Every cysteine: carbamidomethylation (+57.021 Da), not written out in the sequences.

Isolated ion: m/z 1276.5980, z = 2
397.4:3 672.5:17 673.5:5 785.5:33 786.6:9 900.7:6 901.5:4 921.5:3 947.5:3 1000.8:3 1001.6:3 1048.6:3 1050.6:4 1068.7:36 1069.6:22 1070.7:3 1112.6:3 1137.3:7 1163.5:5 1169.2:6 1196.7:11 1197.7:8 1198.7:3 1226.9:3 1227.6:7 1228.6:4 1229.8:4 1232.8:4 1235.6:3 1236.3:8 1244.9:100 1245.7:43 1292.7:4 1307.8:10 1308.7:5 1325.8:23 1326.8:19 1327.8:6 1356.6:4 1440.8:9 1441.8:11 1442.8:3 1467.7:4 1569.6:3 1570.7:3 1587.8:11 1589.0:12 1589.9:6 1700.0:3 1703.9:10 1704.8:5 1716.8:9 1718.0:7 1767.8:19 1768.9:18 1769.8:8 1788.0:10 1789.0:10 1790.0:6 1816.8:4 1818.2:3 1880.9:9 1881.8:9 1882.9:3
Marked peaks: y(6) = 672.5, y(7) = 785.5, y(8) = 900.7, y(10) = 1068.7, y(11) = 1196.7, y(12) = 1325.8, y(13) = 1440.8, y(14) = 1587.8, y(15) = 1716.8, y(16) = 1788.0, y(20)(2+) = 1169.2, b(9) = 1112.6, b(10) = 1227.6, b(11) = 1356.6, b(15) = 1767.8, b(16) = 1880.9, y(10)-H2O = 1050.6, y(12)-H2O = 1307.8, y(15)-NH3 = 1700.0, b(8)-H2O = 947.5, b(12)-NH3 = 1467.7, y(6)+i = 673.5, y(7)+i = 786.6, y(8)+i = 901.5, y(10)+i = 1069.6, y(11)+i = 1197.7, b(10)+i = 1228.6, y(12)+i = 1326.8, y(14)+i = 1589.0, y(15)+i = 1718.0, b(15)+i = 1768.9, y(16)+i = 1789.0, b(16)+i = 1881.8
Putative peptide: SQCIM[+15.9949]EAEFDEKPADLPSLVEK (0.99)
PTMs: oxidation on M5; Formula: C109H174N26O40S2; Calculated mass: 2551.1822 Da; Mass error: -0.3 ppm; Explained intensity: 56%; Bonds covered: 11 of 21; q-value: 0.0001; From protein: Albumin (ALB, P19121); Location: 315-336; Observed mass: 2551.181 Da

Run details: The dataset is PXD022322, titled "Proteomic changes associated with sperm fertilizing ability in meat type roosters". Material from Gallus gallus was analysed. Sample conditions: material: spermatozoa. For digestion, trypsin was used. Instrument | LTQ Orbitrap Velos. Expect fragment mass errors of up to 0.5 m/z.